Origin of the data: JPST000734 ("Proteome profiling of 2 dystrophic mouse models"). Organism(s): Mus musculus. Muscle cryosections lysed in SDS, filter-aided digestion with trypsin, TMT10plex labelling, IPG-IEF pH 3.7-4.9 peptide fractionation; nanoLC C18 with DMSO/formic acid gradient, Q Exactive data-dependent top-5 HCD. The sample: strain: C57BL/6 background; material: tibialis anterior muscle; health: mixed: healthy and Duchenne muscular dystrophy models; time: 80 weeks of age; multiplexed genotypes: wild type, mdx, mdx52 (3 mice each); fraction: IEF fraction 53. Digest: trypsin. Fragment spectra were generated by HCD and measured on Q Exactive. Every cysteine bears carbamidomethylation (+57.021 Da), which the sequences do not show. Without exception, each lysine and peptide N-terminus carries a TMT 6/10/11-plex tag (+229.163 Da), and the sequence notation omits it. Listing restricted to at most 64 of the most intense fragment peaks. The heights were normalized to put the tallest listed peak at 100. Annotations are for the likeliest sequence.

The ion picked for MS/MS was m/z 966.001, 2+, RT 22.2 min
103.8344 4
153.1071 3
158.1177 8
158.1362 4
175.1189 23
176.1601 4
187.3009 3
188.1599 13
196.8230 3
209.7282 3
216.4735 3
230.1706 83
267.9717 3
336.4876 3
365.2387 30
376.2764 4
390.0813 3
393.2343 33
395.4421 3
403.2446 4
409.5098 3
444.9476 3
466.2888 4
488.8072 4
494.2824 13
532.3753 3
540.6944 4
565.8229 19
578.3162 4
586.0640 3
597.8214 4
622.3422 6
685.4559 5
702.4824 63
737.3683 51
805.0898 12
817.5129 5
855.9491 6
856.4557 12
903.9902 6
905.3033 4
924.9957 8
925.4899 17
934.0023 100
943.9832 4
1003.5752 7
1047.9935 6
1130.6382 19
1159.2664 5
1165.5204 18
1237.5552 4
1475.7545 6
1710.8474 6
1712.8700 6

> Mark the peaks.
y1+ +R	175.1189
y2+ +K	532.3753
y4+ +AV	702.4824
y5+ +D	817.5129
y8++ +TM[+15.9949]E	597.8214
b1+ +Y	393.2343
b2+ +T	494.2824
b3+ +Q	622.3422
b4+ +D	737.3683
y4-NH3+	685.4559
y8-CH4SO+	1130.6382
y8-CH4SO++	565.8229
b8-CH4SO+	1165.5204
a1+	365.2387
a2+	466.2888
precursor-CH4SO++	934.0023
tag ion	230.1706

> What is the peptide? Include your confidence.
YTQDTM[+15.9949]EDAVKR - 0.99

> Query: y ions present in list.
y1, y2, y4, y5 and y8.

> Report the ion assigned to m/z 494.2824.
Identity of m/z 494.2824: b2+ - the first 2 residues (YT), charge 1+.

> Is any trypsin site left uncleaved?
The number of missed sites is 1: after K11.

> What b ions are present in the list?
b1, b2, b3 and b4.